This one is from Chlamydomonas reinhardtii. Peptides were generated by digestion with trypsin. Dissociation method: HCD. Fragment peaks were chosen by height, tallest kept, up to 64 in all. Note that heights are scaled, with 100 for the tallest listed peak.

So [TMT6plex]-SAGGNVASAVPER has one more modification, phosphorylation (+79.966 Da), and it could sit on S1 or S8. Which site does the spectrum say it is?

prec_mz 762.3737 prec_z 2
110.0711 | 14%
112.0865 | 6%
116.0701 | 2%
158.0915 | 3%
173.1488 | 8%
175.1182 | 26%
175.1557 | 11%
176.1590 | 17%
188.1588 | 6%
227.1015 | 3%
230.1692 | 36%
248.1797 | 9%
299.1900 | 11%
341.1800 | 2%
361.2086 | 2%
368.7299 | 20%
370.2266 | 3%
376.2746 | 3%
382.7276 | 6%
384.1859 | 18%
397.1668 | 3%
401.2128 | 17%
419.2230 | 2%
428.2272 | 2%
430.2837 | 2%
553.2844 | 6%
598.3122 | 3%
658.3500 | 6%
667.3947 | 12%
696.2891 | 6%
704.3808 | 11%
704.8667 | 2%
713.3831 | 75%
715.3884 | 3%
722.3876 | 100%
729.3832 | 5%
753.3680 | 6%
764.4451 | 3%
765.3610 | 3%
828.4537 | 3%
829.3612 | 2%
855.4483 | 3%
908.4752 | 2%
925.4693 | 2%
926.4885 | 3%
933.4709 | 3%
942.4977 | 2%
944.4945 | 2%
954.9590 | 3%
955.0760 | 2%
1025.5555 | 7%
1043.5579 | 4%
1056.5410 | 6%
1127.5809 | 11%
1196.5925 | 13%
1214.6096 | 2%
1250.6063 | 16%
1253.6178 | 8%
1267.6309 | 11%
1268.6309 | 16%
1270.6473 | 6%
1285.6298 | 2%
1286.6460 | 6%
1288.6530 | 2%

The location is S1: [TMT6plex]-S[Phospho]AGGNVASAVPER. Putting the modification on S1 matches b5 at 696.2891, y11 at 1056.5410 and y12 at 1127.5809; putting it on S8 does not.

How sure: 99%
Marked peaks: y1 = 175.1182, y3 = 401.2128, y6 = 658.3500, y7 = 729.3832, y8 = 828.4537, y9 = 942.4977, y11 = 1056.5410, y12 = 1127.5809, b1 = 397.1668, b5 = 696.2891, y1-NH3 = 158.0915, y3-NH3 = 384.1859, y9-NH3 = 925.4693, b2-H3PO4 = 370.2266, b5-H3PO4 = 598.3122, b8-H3PO4 = 855.4483, b9-H3PO4 = 926.4885, b10-H3PO4 = 1025.5555, prec-H3PO4²⁺ = 713.3831, prec-H2O²⁺ = 753.3680, Imm-R-NH3 = 112.0865, whole tag = 230.1692